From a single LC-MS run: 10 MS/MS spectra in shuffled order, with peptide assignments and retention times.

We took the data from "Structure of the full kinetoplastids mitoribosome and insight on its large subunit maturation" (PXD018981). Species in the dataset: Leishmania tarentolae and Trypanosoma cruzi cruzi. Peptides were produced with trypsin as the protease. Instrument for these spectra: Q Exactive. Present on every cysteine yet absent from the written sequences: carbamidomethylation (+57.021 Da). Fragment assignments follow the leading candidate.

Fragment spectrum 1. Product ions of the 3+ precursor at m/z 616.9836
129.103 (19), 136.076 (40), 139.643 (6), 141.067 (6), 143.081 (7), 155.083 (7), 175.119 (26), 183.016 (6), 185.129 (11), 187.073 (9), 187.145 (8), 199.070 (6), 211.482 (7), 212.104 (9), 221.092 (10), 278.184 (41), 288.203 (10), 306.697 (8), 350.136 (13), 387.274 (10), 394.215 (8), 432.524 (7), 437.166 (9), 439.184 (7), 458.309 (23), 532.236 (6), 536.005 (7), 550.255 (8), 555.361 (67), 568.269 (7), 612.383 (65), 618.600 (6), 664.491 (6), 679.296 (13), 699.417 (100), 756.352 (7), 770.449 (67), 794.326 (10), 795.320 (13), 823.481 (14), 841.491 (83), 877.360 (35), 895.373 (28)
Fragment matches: 175.119: y1 | 288.203: y2 | 387.274: y3 | 458.309: y4 | 555.361: y5 | 278.184: y5++ | 612.383: y6 | 306.697: y6++ | 699.417: y7 | 770.449: y8 | 841.491: y9 | 221.092: b2 | 350.136: b3 | 437.166: b4 | 550.255: b5 | 679.296: b6 | 794.326: b7 | 895.373: b8 | 823.481: y9-H2O | 532.236: b5-H2O | 877.360: b8-H2O | 143.081: internal-AA | 155.083: internal-GP | 185.129: internal-IA | 187.073: internal-GE | 136.076: imm Y
Peptide candidates:
#1 YGESLEDTIAASGPAVLR (confidence 99%)
Elution time: 129.8 minutes

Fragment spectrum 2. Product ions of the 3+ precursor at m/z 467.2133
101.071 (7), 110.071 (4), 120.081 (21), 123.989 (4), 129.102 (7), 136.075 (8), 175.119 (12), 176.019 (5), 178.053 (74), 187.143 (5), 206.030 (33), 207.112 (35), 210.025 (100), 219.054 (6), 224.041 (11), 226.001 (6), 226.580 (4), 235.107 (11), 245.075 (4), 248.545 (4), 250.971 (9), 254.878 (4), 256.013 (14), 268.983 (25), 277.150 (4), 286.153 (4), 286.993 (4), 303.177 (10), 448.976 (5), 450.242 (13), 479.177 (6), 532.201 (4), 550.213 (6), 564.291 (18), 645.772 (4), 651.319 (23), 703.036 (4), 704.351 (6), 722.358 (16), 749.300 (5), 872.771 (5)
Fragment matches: 175.119: y1 | 303.177: y2 | 450.242: y3 | 564.291: y4 | 651.319: y5 | 722.358: y6 | 235.107: b2 | 479.177: b4 | 550.213: b5 | 286.153: y2-NH3 | 704.351: y6-H2O | 532.201: b5-H2O | 207.112: a2 | 101.071: imm Q | 120.081: imm F
Peptide candidates:
#1 SFEDAQASNFQR (confidence 99%)
Elution time: 71.8 minutes

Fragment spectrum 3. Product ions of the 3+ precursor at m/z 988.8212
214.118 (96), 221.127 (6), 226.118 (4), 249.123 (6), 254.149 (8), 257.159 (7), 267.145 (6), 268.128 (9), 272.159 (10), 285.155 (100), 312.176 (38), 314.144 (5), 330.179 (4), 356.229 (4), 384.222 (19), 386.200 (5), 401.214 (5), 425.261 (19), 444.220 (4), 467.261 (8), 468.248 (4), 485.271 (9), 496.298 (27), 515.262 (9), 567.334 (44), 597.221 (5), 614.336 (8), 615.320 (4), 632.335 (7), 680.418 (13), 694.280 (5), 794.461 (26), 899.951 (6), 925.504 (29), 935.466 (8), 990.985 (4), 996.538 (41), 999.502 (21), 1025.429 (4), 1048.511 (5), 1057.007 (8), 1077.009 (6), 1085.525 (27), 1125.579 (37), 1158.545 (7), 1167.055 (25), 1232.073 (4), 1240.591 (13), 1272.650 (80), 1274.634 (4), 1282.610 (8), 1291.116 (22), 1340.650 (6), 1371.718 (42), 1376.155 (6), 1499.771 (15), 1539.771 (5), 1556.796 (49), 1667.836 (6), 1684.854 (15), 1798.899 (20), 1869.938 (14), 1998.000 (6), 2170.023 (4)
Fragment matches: 312.176: y2 | 425.261: y3 | 496.298: y4 | 567.334: y5 | 680.418: y6 | 794.461: y7 | 925.504: y8 | 996.538: y9 | 1125.579: y10 | 1272.650: y11 | 1371.718: y12 | 1499.771: y13 | 1556.796: y14 | 1684.854: y15 | 1798.899: y16 | 899.951: y16++ | 1869.938: y17 | 935.466: y17++ | 1998.000: y19 | 999.502: y19++ | 1057.007: y20++ | 2170.023: y21 | 1085.525: y21++ | 1167.055: y22++ | 1240.591: y23++ | 1291.116: y24++ | 1340.650: y25++ | 1376.155: y26++ | 214.118: b2 | 285.155: b3 | 384.222: b4 | 485.271: b5 | 632.335: b6 | 1539.771: y14-NH3 | 1667.836: y15-NH3 | 990.985: y19-NH3++ | 1077.009: y21-NH3++ | 1158.545: y22-NH3++ | 1232.073: y23-NH3++ | 1282.610: y24-NH3++ | 267.145: b3-H2O | 268.128: b3-NH3 | 467.261: b5-H2O | 468.248: b5-NH3 | 257.159: a3 | 356.229: a4 | 221.127: internal-TF-CO | 249.123: internal-TF | 254.149: internal-AVT-H2O | 272.159: internal-AVT | 314.144: internal-ANQ
Peptide candidates:
#1 NVAVTFYGDGAANQGQVFEAMNIAAIHR (confidence 99%)
Elution time: 133.1 minutes

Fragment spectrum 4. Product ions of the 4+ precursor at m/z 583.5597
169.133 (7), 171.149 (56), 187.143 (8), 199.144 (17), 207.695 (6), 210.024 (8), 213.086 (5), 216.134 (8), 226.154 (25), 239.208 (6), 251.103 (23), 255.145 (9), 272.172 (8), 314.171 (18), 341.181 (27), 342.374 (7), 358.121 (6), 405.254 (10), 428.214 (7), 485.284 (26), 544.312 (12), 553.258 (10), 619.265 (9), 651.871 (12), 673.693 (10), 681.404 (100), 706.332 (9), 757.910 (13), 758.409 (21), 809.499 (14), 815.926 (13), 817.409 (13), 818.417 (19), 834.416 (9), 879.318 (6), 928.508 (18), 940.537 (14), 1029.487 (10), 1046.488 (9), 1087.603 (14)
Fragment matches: 272.172: y2 | 485.284: y4 | 681.404: y6 | 809.499: y7 | 405.254: y7++ | 940.537: y8 | 1087.603: y9 | 544.312: y9++ | 651.871: y11++ | 757.910: y13++ | 199.144: b2 | 314.171: b3 | 817.409: b7 | 1029.487: b9 | 255.145: y2-NH3 | 171.149: a2 | 213.086: internal-DP | 216.134: internal-SK | 226.154: internal-PK | 341.181: internal-PKD | 428.214: internal-PDSK | 553.258: internal-PKDPD | 758.409: y13++ M+1
Peptide candidates:
#1 VVDYPKDPDSKFMKPVNVPR (confidence 99%)
Elution time: 82.8 minutes

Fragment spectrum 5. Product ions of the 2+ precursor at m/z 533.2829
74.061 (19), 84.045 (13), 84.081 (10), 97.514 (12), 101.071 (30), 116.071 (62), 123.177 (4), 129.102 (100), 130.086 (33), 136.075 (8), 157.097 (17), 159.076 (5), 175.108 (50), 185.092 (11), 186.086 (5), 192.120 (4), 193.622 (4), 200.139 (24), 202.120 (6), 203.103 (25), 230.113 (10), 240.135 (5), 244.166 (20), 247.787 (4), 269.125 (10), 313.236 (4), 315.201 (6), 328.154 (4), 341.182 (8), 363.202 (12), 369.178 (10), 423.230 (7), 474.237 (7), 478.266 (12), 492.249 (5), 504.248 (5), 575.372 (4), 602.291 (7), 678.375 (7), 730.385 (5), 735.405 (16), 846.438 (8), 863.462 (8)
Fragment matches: 116.071: y1 | 244.166: y2 | 315.201: y3 | 478.266: y4 | 735.405: y7 | 863.462: y8 | 203.103: b2 | 846.438: y8-NH3 | 423.230: y8-H2O++ | 185.092: b2-H2O | 74.061: a1 | 175.108: a2 | 159.076: internal-GT | 186.086: internal-QG | 200.139: internal-AK | 202.120: internal-TQ-CO | 230.113: internal-TQ | 363.202: internal-YAK | 84.045: imm Q-NH3 | 84.081: imm K-NH3 | 101.071: imm Q | 136.075: imm Y
Peptide candidates:
#1 TTQGTVYAKP (confidence 99%)
Elution time: 38.4 minutes

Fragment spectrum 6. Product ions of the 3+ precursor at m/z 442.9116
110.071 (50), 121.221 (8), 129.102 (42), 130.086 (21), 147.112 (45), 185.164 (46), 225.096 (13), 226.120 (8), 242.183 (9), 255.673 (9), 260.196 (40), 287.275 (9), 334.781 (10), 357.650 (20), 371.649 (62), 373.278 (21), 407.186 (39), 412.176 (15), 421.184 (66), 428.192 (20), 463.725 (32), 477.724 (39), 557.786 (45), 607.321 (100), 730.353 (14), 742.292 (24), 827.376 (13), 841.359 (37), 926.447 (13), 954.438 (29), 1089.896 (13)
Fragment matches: 147.112: y1 | 260.196: y2 | 373.278: y3 | 255.673: y4++ | 557.786: y9++ | 607.321: y10++ | 730.353: b6 | 954.438: b8 | 477.724: b8++ | 129.102: y1-H2O | 130.086: y1-NH3 | 185.164: a2 | 926.447: a8 | 225.096: internal-SH | 110.071: imm H
Peptide candidates:
#1 IVMRDDSHILK (confidence 99%)
Elution time: 55.1 minutes

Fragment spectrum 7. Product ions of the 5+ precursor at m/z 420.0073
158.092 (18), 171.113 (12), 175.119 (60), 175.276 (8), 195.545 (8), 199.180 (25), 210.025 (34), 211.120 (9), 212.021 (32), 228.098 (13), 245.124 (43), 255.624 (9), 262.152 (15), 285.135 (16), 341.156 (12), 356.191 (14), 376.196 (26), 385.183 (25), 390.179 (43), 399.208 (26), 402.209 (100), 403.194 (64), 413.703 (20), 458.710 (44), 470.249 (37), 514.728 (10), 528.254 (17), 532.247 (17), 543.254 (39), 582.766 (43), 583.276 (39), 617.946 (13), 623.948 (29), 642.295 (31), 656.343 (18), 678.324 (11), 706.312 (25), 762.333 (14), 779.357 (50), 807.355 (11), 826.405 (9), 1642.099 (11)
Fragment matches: 175.119: y1 | 262.152: y2 | 399.208: y3 | 528.254: y4 | 642.295: y5 | 779.357: y6 | 390.179: y6++ | 458.710: y7++ | 532.247: y8++ | 582.766: y9++ | 623.948: y15+++ | 158.092: y1-NH3 | 245.124: y2-NH3 | 255.624: y4-H2O++ | 762.333: y6-NH3 | 199.180: a2 | 285.135: internal-FH
Peptide candidates:
#1 LLAREEGYTFHHNEHSR (confidence 99%)
Elution time: 63.3 minutes

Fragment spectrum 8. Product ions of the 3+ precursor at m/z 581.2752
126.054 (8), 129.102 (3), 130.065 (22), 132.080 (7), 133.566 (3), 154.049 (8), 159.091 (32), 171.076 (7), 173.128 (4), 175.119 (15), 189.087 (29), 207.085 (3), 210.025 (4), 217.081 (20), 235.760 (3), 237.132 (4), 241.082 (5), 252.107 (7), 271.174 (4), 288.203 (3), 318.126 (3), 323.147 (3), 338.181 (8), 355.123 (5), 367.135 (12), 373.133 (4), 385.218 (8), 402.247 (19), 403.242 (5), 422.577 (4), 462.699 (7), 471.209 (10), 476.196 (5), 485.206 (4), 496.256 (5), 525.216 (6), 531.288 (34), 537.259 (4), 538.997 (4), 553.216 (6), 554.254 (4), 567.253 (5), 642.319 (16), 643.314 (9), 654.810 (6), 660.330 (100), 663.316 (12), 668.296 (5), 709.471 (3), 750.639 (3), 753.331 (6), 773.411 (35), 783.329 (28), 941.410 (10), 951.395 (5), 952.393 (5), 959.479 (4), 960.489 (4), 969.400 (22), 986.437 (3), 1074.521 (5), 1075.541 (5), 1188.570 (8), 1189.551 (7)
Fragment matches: 175.119: y1 | 288.203: y2 | 402.247: y3 | 531.288: y4 | 660.330: y5 | 773.411: y6 | 959.479: y7 | 1074.521: y8 | 1188.570: y9 | 663.316: y10++ | 217.081: b2 | 318.126: b3 | 554.254: b5 | 668.296: b6 | 783.329: b7 | 969.400: b8 | 485.206: b8++ | 271.174: y2-NH3 | 385.218: y3-NH3 | 642.319: y5-H2O | 643.314: y5-NH3 | 654.810: y10-NH3++ | 951.395: b8-H2O | 952.393: b8-NH3 | 476.196: b8-H2O++ | 189.087: a2 | 941.410: a8 | 237.132: internal-VH | 252.107: internal-HN | 338.181: internal-TVH | 355.123: internal-EEN-H2O | 367.135: internal-HND | 373.133: internal-EEN | 553.216: internal-HNDW | 159.091: imm W | 960.489: y7 M+1
Peptide candidates:
#1 SETVHNDWIEENLR (confidence 99%)
Elution time: 95.5 minutes

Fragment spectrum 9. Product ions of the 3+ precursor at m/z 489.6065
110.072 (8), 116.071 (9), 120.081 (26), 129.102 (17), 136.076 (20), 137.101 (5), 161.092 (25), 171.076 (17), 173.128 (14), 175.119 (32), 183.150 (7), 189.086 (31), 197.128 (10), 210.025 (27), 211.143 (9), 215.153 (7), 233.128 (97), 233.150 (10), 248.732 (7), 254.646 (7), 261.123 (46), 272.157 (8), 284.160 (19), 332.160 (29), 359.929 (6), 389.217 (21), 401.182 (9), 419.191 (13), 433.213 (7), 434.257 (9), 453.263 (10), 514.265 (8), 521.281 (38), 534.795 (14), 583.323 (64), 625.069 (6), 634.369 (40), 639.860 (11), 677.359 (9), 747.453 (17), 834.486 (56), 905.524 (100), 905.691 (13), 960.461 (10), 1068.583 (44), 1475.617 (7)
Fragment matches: 175.119: y1 | 434.257: y3 | 521.281: y4 | 634.369: y5 | 747.453: y6 | 834.486: y7 | 905.524: y8 | 453.263: y8++ | 1068.583: y9 | 534.795: y9++ | 583.323: y10++ | 389.217: y10+++ | 639.860: y11++ | 189.086: b2 | 171.076: b2-H2O | 284.160: b3-H2O | 161.092: a2 | 183.150: internal-IP-CO | 211.143: internal-IP | 233.128: internal-PY-CO | 261.123: internal-PY | 332.160: internal-PYA | 419.191: internal-PYAS | 136.076: imm Y
Peptide candidates:
#1 TSIPYASLLSMKR (confidence 99%)
Elution time: 112.3 minutes

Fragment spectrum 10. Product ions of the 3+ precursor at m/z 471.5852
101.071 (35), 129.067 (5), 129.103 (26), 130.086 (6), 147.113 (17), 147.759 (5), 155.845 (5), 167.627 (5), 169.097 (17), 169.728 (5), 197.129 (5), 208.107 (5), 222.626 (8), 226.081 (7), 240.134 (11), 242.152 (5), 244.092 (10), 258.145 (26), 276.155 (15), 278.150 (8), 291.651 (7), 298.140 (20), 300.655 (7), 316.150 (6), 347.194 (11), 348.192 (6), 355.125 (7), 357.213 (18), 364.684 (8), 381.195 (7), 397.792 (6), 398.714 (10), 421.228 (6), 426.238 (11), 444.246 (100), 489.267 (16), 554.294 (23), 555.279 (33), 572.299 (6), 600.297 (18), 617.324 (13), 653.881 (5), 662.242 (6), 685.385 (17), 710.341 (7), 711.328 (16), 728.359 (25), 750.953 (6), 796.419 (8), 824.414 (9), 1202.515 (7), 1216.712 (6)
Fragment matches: 147.113: y1 | 276.155: y2 | 347.194: y3 | 444.246: y4 | 222.626: y4++ | 572.299: y5 | 685.385: y6 | 258.145: b2 | 357.213: b3 | 600.297: b5 | 300.655: b5++ | 728.359: b6 | 364.684: b6++ | 421.228: b7++ | 129.103: y1-H2O | 130.086: y1-NH3 | 426.238: y4-H2O | 554.294: y5-H2O | 555.279: y5-NH3 | 796.419: y7-NH3 | 398.714: y7-NH3++ | 240.134: b2-H2O | 291.651: b5-H2O++ | 710.341: b6-H2O | 711.328: b6-NH3 | 824.414: b7-NH3 | 169.097: internal-PA | 242.152: internal-QL | 244.092: internal-DQ | 298.140: internal-PAE | 101.071: imm Q
Peptide candidates:
#1 KEVDQQLQPAEK (confidence 99%)
Elution time: 34.8 minutes